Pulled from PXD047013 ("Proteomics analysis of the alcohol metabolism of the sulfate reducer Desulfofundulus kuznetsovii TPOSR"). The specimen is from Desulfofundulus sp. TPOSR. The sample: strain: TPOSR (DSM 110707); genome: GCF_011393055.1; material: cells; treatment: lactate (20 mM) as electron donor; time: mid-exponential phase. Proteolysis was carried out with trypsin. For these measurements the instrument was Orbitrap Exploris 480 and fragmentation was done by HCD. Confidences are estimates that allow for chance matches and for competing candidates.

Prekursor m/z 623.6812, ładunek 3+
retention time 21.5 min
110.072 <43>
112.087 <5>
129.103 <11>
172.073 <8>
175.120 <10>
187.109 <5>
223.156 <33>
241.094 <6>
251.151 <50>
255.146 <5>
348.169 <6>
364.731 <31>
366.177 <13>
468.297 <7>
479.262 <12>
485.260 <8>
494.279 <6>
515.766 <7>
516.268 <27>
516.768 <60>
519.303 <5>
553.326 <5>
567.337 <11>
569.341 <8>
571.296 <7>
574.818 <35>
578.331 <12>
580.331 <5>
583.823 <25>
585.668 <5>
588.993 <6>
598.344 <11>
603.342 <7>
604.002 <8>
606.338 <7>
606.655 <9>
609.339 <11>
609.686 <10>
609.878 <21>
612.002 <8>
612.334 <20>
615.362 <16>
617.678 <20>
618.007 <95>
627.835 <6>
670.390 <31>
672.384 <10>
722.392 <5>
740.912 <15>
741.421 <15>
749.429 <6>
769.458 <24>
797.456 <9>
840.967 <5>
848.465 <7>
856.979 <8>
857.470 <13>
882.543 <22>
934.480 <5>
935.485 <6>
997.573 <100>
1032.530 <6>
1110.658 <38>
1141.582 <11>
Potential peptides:
- NGTVHRVTFELLNRGR (prob. 90%)
Mods: none | Calculated monoisotopic mass: 1868.0129 Da | Mass error: +4.7 ppm | Precursor neutral mass: 1868.022 Da
Fragment annotation:
y1 175.120
y6++ 364.731
y12++ 749.429
y15+++ 585.668
b2 172.073
b10 1141.582
b10++ 571.296
b11++ 627.835
y4-NH3 485.260
y5-NH3 598.344
y8-NH3++ 494.279
y11-NH3++ 672.384
y12-NH3++ 740.912
y14-NH3++ 840.967
p-H2O+++ 617.678
p-NH3+++ 618.007
immonium H 110.072
immonium R-NH3 112.087
y12-NH3++ 13C 741.421
Probably co-isolated: HLDLVTTPVPR [z=2] - b2 251.151, b3 366.177, y4 468.297, b4 479.262, y5 569.341, b5 578.331, y6 670.390, y7 769.458, y8 882.543, y9 997.573, y10 1110.658